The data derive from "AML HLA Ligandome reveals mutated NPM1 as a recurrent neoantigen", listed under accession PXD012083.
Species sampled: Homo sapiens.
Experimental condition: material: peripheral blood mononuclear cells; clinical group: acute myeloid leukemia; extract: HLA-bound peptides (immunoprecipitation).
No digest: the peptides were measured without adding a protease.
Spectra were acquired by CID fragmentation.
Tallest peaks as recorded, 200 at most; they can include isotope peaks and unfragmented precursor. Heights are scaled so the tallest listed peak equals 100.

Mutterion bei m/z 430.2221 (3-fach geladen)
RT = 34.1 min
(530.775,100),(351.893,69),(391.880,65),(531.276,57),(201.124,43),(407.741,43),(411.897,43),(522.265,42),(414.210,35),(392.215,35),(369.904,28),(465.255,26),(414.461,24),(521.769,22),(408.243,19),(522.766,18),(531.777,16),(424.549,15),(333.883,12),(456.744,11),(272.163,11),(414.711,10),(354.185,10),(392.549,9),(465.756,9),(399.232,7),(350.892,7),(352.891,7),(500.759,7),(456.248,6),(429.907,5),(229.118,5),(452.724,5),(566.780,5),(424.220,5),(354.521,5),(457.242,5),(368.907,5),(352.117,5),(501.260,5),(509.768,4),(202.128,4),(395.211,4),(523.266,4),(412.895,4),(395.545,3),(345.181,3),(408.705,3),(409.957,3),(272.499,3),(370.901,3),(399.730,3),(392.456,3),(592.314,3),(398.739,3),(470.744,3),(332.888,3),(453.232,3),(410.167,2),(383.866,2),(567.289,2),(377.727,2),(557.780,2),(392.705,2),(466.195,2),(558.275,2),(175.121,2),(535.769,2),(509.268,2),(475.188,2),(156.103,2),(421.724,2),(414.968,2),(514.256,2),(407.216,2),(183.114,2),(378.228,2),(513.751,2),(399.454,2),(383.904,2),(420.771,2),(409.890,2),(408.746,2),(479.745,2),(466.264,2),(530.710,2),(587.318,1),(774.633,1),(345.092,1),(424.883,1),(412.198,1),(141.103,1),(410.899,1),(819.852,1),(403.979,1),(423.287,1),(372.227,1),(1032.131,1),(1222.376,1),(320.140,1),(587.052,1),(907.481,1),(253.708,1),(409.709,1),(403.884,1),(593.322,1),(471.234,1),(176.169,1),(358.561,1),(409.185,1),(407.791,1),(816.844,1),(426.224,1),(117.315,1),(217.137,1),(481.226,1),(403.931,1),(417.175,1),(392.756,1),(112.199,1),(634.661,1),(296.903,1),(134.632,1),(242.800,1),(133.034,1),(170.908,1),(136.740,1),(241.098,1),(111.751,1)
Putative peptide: DIMDAQRRQR
Probability: 99%
PTMs: none
Mass error: -1.7 ppm
Explained intensity: 58%
Bond coverage: 6 of 9
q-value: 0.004
Protein match: Signal recognition particle receptor subunit alpha (SRPRA, P08240)
Position in protein: 408-417
Peak annotations:
m/z 530.775: y8++
m/z 391.880: y9+++
m/z 531.276: y8++ 13C
m/z 201.124: a2
m/z 407.741: y6++
m/z 522.265: y8-NH3++
m/z 392.215: y9+++ 13C
m/z 465.255: y7++
m/z 521.769: y8-H2O++
m/z 408.243: y6++ 13C
m/z 522.766: y8-NH3++ 13C
m/z 531.777: y8++ 13C2
m/z 424.549: p-NH3+++
m/z 456.744: y7-NH3++
m/z 354.185: y8+++
m/z 392.549: y9+++ 13C2
m/z 465.756: y7++ 13C
m/z 399.232: y6-NH3++
m/z 456.248: y7-H2O++
m/z 229.118: b2
m/z 424.220: p-H2O+++
m/z 354.521: y8+++ 13C
m/z 457.242: y7-NH3++ 13C
m/z 202.128: a2 13C
m/z 523.266: y8-NH3++ 13C2
m/z 399.730: y6-NH3++ 13C
m/z 557.780: b9++
m/z 175.121: y1
m/z 475.188: b4
m/z 408.746: y6++ 13C2
m/z 587.318: y9++
m/z 424.883: p-NH3+++ 13C
m/z 372.227: y5++
m/z 471.234: int(DAQR)